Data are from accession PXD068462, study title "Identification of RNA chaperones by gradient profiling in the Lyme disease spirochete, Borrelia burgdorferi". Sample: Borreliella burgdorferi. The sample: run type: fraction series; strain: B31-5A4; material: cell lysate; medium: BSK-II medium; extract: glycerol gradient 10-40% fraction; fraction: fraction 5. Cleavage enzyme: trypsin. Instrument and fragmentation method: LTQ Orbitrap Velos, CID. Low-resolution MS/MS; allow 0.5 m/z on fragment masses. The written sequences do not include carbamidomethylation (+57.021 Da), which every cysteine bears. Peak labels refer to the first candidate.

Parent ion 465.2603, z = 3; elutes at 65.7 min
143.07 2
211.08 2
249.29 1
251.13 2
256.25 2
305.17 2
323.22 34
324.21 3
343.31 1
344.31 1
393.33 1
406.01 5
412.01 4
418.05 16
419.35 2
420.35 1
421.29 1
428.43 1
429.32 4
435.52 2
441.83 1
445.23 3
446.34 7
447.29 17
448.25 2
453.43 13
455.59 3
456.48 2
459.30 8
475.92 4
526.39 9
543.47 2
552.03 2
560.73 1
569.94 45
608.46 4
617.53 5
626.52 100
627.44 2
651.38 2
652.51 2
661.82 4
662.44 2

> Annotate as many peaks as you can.
419.35 → y6^2
475.92 → y7^2 +I
526.39 → y8^2 +T
569.94 → y9^2 +S
626.52 → y10^2 +L
418.05 → y10^3
661.82 → y11^2 +A
256.25 → b3 +AAL

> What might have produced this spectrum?
1. AALSTIEYLKER	very strong

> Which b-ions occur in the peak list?
b3.

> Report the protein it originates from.
Phosphoglycerate kinase (pgk, Q59181), residues 40 to 51.